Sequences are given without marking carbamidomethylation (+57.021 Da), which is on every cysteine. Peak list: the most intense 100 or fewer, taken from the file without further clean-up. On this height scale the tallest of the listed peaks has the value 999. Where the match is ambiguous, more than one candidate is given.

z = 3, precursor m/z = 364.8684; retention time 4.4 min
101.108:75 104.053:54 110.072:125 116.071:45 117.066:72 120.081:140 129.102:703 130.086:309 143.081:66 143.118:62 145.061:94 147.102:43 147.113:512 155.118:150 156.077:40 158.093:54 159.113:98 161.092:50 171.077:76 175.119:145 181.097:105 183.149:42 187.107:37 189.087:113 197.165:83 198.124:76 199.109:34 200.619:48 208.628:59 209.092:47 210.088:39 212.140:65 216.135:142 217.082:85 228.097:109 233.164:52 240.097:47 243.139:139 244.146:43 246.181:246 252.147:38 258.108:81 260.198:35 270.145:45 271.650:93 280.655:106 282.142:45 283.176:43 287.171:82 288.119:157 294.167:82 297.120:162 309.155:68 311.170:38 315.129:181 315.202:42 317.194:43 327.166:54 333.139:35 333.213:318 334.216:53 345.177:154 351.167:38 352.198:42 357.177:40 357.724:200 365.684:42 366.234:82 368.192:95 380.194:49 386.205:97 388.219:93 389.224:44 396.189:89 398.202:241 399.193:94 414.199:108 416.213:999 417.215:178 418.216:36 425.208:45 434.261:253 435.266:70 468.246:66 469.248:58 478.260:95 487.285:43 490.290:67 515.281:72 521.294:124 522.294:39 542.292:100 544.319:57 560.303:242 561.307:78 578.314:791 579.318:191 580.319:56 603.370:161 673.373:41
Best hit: KSEAVGSTSVK [99%]
Formula: C45H81N13O18; Backbone bonds with an ion: 9 of 10; Neutral mass: 1091.583 Da; Specificity: one end was not made by the enzyme; Stretches of unproven order: K1-S2
Peak identities:
ion	m/z
a1	101.108
int GS-CO	117.066
y1-H2O	129.102
y1-NH3	130.086
int GS	145.061
y1	147.113
int SV-CO	159.113
int ST-CO	161.092
int ST-H2O	171.077
int SV	187.107
int ST	189.087
b2-H2O	198.124
b2-NH3	199.109
y4-H2O(2+)	208.628
b2	216.135
int SE	217.082
y2	246.181
y5-H2O(2+)	252.147
y6-H2O(2+)	280.655
int SEA	288.119
y3-H2O	315.202
b3-H2O	327.166
int GSTS	333.139
y3	333.213
y3 M+1	334.216
b3	345.177
int EAVG	357.177
a4	388.219
a4 M+1	389.224
b4-H2O	398.202
b4	416.213
b4 M+1	417.215
b4 M+2	418.216
y4	434.261
y4 M+1	435.266
a5	487.285
b5	515.281
y5	521.294
y5 M+1	522.294
y6-H2O	560.303
y6-H2O M+1	561.307
y6	578.314
y6 M+1	579.318
y6 M+2	580.319

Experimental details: Taxon: Chlamydomonas reinhardtii. Sample details: strain: 21gr (CC-1690, mt+); genotype: wild type; material: cilia. Enzyme used for proteolysis: trypsin. Mass spectrometer: Q Exactive HF. Fragmentation method: HCD.